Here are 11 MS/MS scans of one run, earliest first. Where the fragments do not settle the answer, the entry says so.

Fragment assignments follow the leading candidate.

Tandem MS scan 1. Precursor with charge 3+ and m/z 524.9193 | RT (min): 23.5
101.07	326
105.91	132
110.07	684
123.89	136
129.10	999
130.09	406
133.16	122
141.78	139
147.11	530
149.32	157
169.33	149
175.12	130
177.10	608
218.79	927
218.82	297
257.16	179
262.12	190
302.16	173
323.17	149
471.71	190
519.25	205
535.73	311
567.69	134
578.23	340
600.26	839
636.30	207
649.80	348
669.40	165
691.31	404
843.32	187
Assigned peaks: y1 +K = 147.11 | b4 = 578.23 | b5 +L = 691.31 | b7^2 +HN = 471.71 | b8^2 +Q = 535.73 | b9^2 +E = 600.26 | b10^2 +V = 649.80 | y1-18 = 129.10 | y1-17 = 130.09 | y2-18 = 257.16 | prec-17^3 = 519.25 | imm(Q) = 101.07 | imm(H) = 110.07
Possible identities:
#1 RM[Dioxidation]EELHNQEVQK (confidence 0.85)
PTMs: dioxidation on M2; Mass error: -0.1 ppm; Explained intensity: 59%; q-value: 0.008; Precursor neutral mass: 1571.736 Da

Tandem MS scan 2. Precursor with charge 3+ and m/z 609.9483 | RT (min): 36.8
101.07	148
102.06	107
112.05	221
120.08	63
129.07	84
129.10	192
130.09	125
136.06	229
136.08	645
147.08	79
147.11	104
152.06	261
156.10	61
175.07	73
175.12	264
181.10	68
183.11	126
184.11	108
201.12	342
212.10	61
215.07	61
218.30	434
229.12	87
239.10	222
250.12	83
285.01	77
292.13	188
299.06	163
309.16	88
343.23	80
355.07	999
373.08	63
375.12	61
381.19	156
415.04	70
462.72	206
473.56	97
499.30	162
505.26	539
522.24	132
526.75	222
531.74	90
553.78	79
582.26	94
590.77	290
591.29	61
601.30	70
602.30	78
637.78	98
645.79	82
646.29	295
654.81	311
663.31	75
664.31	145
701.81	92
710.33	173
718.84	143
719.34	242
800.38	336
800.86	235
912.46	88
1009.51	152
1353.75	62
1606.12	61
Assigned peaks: y1 +R = 175.12 | y6^2 = 309.16 | y8^2 +GS = 381.19 | y9^2 +Y = 462.72 | y10^2 +Q = 526.75 | y11^2 +Q = 590.77 | y12^2 +Q = 654.81 | y13^2 +Q = 718.84 | y14^2 +Y = 800.38 | b2 +EV = 229.12 | y11-17^2 = 582.26 | y12-18^2 = 645.79 | y12-17^2 = 646.29 | y13-17^2 = 710.33 | a1 = 102.06 | a2 = 201.12 | imm(Q) = 101.07 | imm(Y) = 136.08 | y13^2+i = 719.34
Possible identities:
#1 EVYQQQQYGSGGRGN[Deamidated]R (confidence 0.90)
PTMs: deamidation on N15; Mass error: -3.6 ppm; Explained intensity: 39%; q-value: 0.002; Precursor neutral mass: 1826.823 Da

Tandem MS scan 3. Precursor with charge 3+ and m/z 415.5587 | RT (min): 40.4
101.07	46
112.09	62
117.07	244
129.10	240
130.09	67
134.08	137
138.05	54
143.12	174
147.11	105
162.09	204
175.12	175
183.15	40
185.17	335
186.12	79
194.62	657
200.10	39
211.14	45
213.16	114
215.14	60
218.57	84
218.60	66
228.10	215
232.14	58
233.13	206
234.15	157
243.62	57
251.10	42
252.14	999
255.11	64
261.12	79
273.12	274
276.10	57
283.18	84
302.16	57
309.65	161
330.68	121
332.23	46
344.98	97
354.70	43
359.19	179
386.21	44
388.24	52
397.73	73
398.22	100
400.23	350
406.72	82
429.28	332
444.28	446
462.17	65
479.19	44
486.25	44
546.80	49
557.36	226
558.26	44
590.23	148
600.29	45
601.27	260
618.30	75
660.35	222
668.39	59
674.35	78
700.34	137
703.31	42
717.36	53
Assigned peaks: y1 +K = 147.11 | y3 +GK = 332.23 | y4 +P = 429.28 | y4^2 = 215.14 | b2 +[Carbamidomethyl]-AM[Oxidation] = 276.10 | b4 +GE = 462.17 | b5 +Q = 590.23 | b6 +L = 703.31 | y1-18 = 129.10 | y1-17 = 130.09 | a1 = 101.07
Possible identities:
#1 [Carbamidomethyl]-AM[Oxidation]GEQLLPGKK (confidence 0.40)
Precursor neutral mass: 1243.654 Da

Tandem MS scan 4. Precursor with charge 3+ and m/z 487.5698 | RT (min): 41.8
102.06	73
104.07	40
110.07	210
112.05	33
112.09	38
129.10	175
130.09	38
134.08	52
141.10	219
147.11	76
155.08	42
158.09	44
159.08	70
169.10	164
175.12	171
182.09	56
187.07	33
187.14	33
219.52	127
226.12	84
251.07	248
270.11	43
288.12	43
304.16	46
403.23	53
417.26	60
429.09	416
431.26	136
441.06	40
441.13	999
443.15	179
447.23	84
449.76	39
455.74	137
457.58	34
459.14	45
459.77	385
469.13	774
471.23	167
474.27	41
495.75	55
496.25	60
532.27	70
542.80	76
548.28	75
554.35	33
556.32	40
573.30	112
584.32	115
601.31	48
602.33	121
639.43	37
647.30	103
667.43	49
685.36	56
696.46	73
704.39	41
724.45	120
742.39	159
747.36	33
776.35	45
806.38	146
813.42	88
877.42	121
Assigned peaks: y1 +R = 175.12 | y2 +E = 304.16 | y3 +V = 403.23 | y4 +E = 532.27 | y5 +D = 647.30 | y6 +E = 776.35 | b4 = 471.23 | b5 +L = 584.32 | b6 +T = 685.36 | y1-17 = 158.09 | b2-18^2 = 134.08 | a5 = 556.32 | imm(E) = 102.06 | imm(R-17) = 112.09
Possible identities:
#1 [Carbamidomethyl]-RAGELTEDEVER (confidence 0.25)
#2 RAGE[Carbamidomethyl]LTEDEVER (confidence 0.10)
The peaks do not settle the modification site.
Precursor neutral mass: 1459.688 Da

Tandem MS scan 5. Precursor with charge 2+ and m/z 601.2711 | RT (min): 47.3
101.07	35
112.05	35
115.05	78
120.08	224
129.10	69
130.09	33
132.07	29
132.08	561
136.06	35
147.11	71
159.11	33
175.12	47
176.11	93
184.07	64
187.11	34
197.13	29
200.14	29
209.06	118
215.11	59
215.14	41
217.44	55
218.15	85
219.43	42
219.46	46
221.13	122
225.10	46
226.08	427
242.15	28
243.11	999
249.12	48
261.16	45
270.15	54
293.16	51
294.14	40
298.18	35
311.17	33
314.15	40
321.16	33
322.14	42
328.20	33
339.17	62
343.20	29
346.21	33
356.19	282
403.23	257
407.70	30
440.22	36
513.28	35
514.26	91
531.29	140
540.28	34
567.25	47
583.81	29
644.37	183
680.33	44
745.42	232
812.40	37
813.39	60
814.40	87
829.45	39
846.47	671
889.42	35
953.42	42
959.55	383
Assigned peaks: -
Possible identities: unassigned
Precursor neutral mass: 1200.528 Da

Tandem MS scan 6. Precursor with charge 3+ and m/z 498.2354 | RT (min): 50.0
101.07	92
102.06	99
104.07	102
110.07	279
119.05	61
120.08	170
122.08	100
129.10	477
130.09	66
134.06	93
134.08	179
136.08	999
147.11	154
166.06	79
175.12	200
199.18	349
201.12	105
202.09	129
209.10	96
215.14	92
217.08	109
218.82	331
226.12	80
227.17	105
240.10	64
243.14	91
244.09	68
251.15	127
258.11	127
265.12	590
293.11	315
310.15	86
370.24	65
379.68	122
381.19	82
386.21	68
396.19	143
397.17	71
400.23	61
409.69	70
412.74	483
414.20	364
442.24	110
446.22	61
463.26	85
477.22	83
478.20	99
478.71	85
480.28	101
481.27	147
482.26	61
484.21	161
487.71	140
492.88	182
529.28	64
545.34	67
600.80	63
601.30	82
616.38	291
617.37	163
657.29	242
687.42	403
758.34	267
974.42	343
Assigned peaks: y1 +K = 147.11 | y6 = 657.29 | y7 +T = 758.34 | y7^2 = 379.68 | y9 +SE = 974.42 | y9^2 = 487.71 | y11^2 +LI = 600.80 | b2 +YE = 293.11 | y1-18 = 129.10 | y1-17 = 130.09 | y9-18^2 = 478.71 | a2 = 265.12 | imm(E) = 102.06 | imm(H) = 110.07 | imm(Y) = 136.08 | y11^2+i = 601.30
Possible identities:
#1 YELISETGGSH[Carbamidomethyl]DK (confidence 0.30)
Precursor neutral mass: 1491.684 Da

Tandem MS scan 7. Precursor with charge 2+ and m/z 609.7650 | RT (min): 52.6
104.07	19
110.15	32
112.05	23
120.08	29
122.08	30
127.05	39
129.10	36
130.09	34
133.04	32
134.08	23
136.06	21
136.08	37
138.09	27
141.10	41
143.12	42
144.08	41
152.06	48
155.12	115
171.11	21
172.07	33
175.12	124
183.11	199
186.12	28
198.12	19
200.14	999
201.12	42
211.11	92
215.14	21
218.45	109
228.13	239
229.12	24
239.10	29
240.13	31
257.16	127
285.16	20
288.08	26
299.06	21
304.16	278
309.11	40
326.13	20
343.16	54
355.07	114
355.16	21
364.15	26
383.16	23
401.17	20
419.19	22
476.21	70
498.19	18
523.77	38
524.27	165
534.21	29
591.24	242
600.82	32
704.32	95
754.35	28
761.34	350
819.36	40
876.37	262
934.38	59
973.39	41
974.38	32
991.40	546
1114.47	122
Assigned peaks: y1 +R = 175.12 | y2 +E = 304.16 | y3 +D[Carbamidomethyl] = 476.21 | y4 +D = 591.24 | y5 +I = 704.32 | y6 +G = 761.34 | y7 +D = 876.37 | y8 +D = 991.40 | b2 +NL = 228.13 | b3 +D = 343.16 | y8-18 = 973.39 | y8-17 = 974.38 | b2-17 = 211.11 | b3-17 = 326.13 | a2 = 200.14 | GI-28 internal = 143.12 | GI internal = 171.11 | LD-28 internal = 201.12 | LD internal = 229.12 | DD[Carbamidomethyl] internal = 288.08 | IDD[Carbamidomethyl] internal = 401.17
Possible identities:
#1 NLDDGIDD[Carbamidomethyl]ER (confidence 0.50)
#2 NLDDGID[Carbamidomethyl]DER (confidence 0.25)
The peaks do not settle the modification site.
Precursor neutral mass: 1217.515 Da

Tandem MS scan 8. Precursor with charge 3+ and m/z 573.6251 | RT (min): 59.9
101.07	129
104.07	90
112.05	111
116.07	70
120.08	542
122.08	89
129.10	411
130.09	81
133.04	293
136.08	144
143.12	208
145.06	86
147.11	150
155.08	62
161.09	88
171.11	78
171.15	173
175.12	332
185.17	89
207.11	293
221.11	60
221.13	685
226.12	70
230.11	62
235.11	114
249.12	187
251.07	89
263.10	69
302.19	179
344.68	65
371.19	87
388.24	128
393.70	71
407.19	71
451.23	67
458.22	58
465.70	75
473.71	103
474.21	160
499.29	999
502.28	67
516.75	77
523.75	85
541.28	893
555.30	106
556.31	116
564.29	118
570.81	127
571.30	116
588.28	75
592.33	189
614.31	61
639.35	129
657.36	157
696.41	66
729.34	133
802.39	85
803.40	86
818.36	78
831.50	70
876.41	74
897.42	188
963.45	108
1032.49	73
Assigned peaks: y1 +K = 147.11 | y5 = 499.29 | y6 +D = 614.31 | y7 +D = 729.34 | y8 +F = 876.41 | y9 +S = 963.45 | b1 +[Carbamidomethyl]-L = 171.11 | b5 = 556.31 | b6 +T = 657.36 | y1-18 = 129.10 | y1-17 = 130.09 | y9-17^2 = 473.71 | b6-18 = 639.35 | a1 = 143.12 | imm(F) = 120.08
Possible identities:
#1 [Carbamidomethyl]-LKGEATVSFDDPPSAK (confidence 0.65)
#2 LKGE[Carbamidomethyl]ATVSFDDPPSAK (confidence 0.10)
The peaks do not settle the modification site.
Precursor neutral mass: 1717.853 Da

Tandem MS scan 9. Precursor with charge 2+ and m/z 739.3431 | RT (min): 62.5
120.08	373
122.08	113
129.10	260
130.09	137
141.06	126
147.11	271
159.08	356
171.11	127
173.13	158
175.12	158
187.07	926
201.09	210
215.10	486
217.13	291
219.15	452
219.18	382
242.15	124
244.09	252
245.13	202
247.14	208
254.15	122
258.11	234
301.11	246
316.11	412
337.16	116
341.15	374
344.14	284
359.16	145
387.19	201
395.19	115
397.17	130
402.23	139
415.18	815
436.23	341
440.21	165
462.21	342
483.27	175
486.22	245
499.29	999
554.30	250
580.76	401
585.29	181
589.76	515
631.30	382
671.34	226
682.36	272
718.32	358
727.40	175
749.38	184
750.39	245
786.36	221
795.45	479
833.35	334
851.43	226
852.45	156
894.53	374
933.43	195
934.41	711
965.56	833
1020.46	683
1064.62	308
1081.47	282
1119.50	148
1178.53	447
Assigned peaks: y1 +K = 147.11 | y4 +PSA = 402.23 | y5 +P = 499.29 | y6 +D[Carbamidomethyl] = 671.34 | y7 +D = 786.36 | y8 +F = 933.43 | y9 +S = 1020.46 | b2 +GE = 187.07 | b3 +A = 258.11 | b4 +T = 359.16 | y1-18 = 129.10 | y1-17 = 130.09 | b4-18 = 341.15 | b5-18 = 440.21 | a2 = 159.08 | imm(F) = 120.08
Possible identities:
#1 GEATVSFDD[Carbamidomethyl]PPSAK (confidence 0.70)
Precursor neutral mass: 1476.672 Da

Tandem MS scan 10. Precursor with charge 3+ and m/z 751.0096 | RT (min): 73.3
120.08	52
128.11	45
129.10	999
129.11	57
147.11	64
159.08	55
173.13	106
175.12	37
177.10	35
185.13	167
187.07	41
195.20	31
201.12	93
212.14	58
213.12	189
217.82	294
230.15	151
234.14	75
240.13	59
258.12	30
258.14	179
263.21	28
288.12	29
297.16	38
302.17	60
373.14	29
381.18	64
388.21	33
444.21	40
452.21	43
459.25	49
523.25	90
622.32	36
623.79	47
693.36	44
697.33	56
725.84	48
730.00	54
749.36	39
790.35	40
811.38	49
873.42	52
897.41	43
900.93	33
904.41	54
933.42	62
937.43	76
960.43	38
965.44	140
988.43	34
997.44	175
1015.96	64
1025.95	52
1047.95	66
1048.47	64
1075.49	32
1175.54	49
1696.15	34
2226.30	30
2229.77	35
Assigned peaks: y1 +K = 147.11 | y2 +S = 234.14 | y3 +M[Oxidation] = 381.18 | y4 +A = 452.21 | y5 +A = 523.25 | y6 +V = 622.32 | y7 +A = 693.36 | y9 +ED = 937.43 | y11 +TH = 1175.54 | y12^2 +A = 623.79 | y13^2 +F = 697.33 | y15^2 +VE = 811.38 | y17^2 +AD = 904.41 | y19^2 +GE = 997.44 | y20^2 +T = 1047.95 | b2 +[Carbamidomethyl]-VT = 258.14 | b4 +GE = 444.21 | y5-64 = 459.25 | y18-17^2 = 960.43 | y19-64^2 = 965.44 | y19-18^2 = 988.43 | y20-64^2 = 1015.96 | b2-18 = 240.13 | b3-18 = 297.16 | a1 = 129.10 | a2 = 230.15 | TG internal = 159.08 | GE internal = 187.07 | TGE internal = 288.12 | GEAD internal = 373.14 | imm(F) = 120.08
Possible identities:
#1 [Carbamidomethyl]-VTGEADVEFATHEDAVAAM[Oxidation]SK (confidence 0.50)
#2 VTGE[Carbamidomethyl]ADVEFATHEDAVAAM[Oxidation]SK (confidence 0.20)
The peaks do not settle the modification site.
Precursor neutral mass: 2250.007 Da

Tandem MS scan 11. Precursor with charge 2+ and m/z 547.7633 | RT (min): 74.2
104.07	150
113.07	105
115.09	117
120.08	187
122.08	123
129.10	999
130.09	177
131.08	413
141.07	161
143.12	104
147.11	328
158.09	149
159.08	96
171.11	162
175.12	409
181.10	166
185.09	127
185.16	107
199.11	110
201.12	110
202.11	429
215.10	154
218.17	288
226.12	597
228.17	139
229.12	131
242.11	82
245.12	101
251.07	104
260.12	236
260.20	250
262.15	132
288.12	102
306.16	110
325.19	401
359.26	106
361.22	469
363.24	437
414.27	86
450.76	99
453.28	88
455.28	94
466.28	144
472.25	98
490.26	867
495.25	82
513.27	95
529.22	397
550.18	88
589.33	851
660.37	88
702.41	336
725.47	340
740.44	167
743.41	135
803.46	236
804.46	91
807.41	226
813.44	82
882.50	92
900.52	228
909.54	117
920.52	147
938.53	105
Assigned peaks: y1 +K = 147.11 | y2 +L = 260.20 | y3 +V = 359.26 | y5 +DW = 660.37 | y6 +M[Oxidation] = 807.41 | b1 +[Carbamidomethyl]-T = 159.08 | b2 +E = 288.12 | b4 +M[Oxidation]D = 550.18 | y1-18 = 129.10 | y1-17 = 130.09 | y6-64 = 743.41 | a1 = 131.08 | a2 = 260.12
Possible identities:
#1 [Carbamidomethyl]-TEM[Oxidation]DWVLK (confidence 0.70)
Precursor neutral mass: 1093.512 Da

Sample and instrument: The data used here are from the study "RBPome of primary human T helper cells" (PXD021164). The specimen is from Homo sapiens. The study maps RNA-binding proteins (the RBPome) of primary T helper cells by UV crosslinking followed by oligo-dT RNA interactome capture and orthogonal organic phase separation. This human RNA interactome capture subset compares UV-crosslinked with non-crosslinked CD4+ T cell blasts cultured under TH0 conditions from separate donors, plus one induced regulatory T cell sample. Conditions of this sample: material: induced regulatory CD4+ T cells; treatment: UV crosslinking; extract: oligo-dT RNA interactome capture eluate, RNase treated. The peptides come from proteins digested with trypsin. The spectra come from Q Exactive HF, and fragmentation was by HCD.